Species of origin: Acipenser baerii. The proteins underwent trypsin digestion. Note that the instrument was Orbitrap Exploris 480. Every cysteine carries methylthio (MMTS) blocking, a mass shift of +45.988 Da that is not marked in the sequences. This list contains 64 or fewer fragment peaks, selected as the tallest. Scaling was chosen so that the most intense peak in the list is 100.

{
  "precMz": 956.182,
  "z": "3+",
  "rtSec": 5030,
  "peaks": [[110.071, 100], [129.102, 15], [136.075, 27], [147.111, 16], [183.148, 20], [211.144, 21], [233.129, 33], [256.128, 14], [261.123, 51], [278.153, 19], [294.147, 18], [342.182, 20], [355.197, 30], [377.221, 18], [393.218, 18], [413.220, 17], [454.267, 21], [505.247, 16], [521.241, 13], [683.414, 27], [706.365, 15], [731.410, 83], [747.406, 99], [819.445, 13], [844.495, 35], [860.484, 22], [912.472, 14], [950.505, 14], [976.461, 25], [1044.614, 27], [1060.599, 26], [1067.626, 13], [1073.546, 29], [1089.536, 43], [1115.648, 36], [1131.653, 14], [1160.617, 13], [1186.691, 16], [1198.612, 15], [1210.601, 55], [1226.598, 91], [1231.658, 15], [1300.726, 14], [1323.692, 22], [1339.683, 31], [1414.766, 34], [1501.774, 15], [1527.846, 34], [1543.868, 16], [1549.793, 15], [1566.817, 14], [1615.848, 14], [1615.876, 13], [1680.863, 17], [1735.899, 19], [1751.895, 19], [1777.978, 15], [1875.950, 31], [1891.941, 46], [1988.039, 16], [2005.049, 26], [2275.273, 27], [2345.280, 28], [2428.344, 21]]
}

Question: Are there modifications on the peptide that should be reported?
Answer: Yes, list oxidation on M4.

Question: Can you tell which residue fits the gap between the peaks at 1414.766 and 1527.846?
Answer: The residue matching the gap of 113.080 is leucine or isoleucine (L/I), residue mass 113.084.

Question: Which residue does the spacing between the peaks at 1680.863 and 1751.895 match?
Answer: The residue mass of alanine (A) is 71.037, which matches the gap of 71.032.

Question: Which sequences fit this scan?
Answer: YPLM[+15.9949]AGAAANIHIINNAASILPSAVVMK, 0.98

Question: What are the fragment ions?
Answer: 147.111 -> y1+, 278.153 -> y2+, 377.221 -> y3+, 731.410 -> y7+, 844.495 -> y8+, 1044.614 -> y10+, 1115.648 -> y11+, 1186.691 -> y12+, 1300.726 -> y13+, 1414.766 -> y14+, 1527.846 -> y15+, 1777.978 -> y17+, 2275.273 -> y23+, 261.123 -> b2+, 521.241 -> b4+, 976.461 -> b10+, 1089.536 -> b11+, 1226.598 -> b12+, 1339.683 -> b13+, 1566.817 -> b15+, 1680.863 -> b16+, 1751.895 -> b17+, 1160.617 -> b23++, 129.102 -> y1-H2O+, 1549.793 -> b15-NH3+, 1891.941 -> b19-H2O+, 2005.049 -> b20-H2O+, 233.129 -> a2+, 950.505 -> precursor-NH3+++, 183.148 -> internal PL-CO, 211.144 -> internal PL, 256.128 -> internal PSA, 355.197 -> internal PSAV, 454.267 -> internal PSAVV, 110.071 -> immonium H, 136.075 -> immonium Y

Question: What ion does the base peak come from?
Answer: That peak, m/z 110.071, is immonium H: the immonium ion of histidine.